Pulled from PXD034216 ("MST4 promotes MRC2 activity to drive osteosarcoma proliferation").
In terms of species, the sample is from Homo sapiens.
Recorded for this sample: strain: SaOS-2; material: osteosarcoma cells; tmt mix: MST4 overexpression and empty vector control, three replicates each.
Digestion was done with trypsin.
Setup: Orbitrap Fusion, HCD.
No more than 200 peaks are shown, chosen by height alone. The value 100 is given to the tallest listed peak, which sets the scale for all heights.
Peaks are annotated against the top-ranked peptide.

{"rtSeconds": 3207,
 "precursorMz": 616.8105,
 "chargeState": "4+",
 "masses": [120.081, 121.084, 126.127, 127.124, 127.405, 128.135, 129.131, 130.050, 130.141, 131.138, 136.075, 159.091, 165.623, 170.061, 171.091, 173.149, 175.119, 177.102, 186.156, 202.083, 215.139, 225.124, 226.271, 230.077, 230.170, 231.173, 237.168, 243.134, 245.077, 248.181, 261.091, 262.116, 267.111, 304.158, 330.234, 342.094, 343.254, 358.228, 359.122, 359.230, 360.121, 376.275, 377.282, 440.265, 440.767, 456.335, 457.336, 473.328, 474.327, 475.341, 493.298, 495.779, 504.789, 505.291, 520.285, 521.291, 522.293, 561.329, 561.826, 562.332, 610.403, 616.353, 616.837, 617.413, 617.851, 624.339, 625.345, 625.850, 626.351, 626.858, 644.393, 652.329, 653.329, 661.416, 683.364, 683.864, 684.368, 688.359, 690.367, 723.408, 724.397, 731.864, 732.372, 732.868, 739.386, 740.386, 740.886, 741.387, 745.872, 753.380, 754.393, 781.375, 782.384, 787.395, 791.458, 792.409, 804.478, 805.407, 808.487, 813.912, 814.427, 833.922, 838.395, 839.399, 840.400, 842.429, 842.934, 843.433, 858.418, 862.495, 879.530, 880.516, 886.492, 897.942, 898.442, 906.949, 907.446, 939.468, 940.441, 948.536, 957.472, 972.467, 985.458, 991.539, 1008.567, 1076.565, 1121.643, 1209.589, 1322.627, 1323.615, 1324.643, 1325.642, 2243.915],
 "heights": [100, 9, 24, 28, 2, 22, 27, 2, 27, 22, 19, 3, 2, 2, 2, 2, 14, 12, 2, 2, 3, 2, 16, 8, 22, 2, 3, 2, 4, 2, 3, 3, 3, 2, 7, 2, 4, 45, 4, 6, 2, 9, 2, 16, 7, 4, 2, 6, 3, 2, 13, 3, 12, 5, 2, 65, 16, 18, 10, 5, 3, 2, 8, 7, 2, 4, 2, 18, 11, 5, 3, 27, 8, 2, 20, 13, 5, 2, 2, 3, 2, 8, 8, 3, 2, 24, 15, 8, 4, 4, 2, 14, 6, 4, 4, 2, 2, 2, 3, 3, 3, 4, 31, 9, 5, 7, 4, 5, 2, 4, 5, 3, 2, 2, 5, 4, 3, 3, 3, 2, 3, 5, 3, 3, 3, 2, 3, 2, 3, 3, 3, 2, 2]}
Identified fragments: 120.08 (immonium F); 121.08 (immonium F isotope); 126.13 (tag reporter); 127.12 (tag reporter); 128.14 (tag reporter); 129.13 (tag reporter); 130.14 (tag reporter); 131.14 (tag reporter); 136.08 (immonium Y); 175.12 (y1); 202.08 (internal-ND-CO); 215.14 (internal-EL-CO); 225.12 (internal-EL-H2O); 230.08 (internal-ND); 230.17 (intact tag); 231.17 (intact tag isotope); 243.13 (internal-EL); 245.08 (internal-DE); 261.09 (internal-ME); 262.12 (internal-FN); 304.16 (y2); 330.23 (a1); 358.23 (b1); 359.12 (internal-NDE); 359.23 (b1 isotope); 360.12 (internal-NDE isotope); 440.27 (y5²⁺); 440.77 (y5²⁺ isotope); 493.30 (a2); 495.78 (y6-H2O²⁺); 504.79 (y6²⁺); 505.29 (y6²⁺ isotope); 521.29 (b2); 522.29 (b2 isotope); 561.33 (y7²⁺); 561.83 (y7²⁺ isotope); 562.33 (y7²⁺ 2nd isotope); 624.34 (a3); 625.35 (a3 isotope); 625.85 (y8²⁺); 626.35 (y8²⁺ isotope); 626.86 (y8²⁺ 2nd isotope); 644.39 (y3-NH3); 652.33 (b3); 653.33 (b3 isotope); 661.42 (y3); 683.36 (y9²⁺); 683.86 (y9²⁺ isotope); 684.37 (y9²⁺ 2nd isotope); 731.86 (y10-NH3²⁺); 732.37 (y10-NH3²⁺ isotope); 732.87 (y10-NH3²⁺ 2nd isotope); 740.39 (y10²⁺); 740.89 (y10²⁺ isotope); 741.39 (y10²⁺ 2nd isotope); 753.38 (a4); 781.38 (b4); 782.38 (b4 isotope); 791.46 (y4-NH3); 805.41 (y11-NH3²⁺); 808.49 (y4); 813.91 (y11²⁺); 833.92 (y12-NH3²⁺); 838.40 (b5); 839.40 (b5 isotope); 840.40 (b5 2nd isotope); 842.43 (y12²⁺); 842.93 (y12²⁺ isotope); 843.43 (y12²⁺ 2nd isotope); 862.50 (y5-NH3); 879.53 (y5); 897.94 (y13-H2O²⁺); 898.44 (y13-NH3²⁺); 906.95 (y13²⁺); 907.45 (y13²⁺ isotope); 957.47 (a6); 972.47 (y14²⁺); 985.46 (b6); 991.54 (y6-NH3); 1008.57 (y6); 1121.64 (y7)
Ranked matches:
#1 [+229.1629]-QYMEGFNDELEAFK[+229.1629]ER 99%
Modifications: a TMT 6/10/11-plex tag on the N-terminus and a TMT 6/10/11-plex tag on K14
Molecular formula: C104[13C]8H168N24[15N]2O34S
Theoretical neutral mass: 2463.2146 Da
Mass error: -0.7 ppm
Explained intensity: 84%
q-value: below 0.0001
Protein: Hsp90 co-chaperone Cdc37 (CDC37, Q16543)
Protein's organism: Homo sapiens
Residues the ladder does not order: none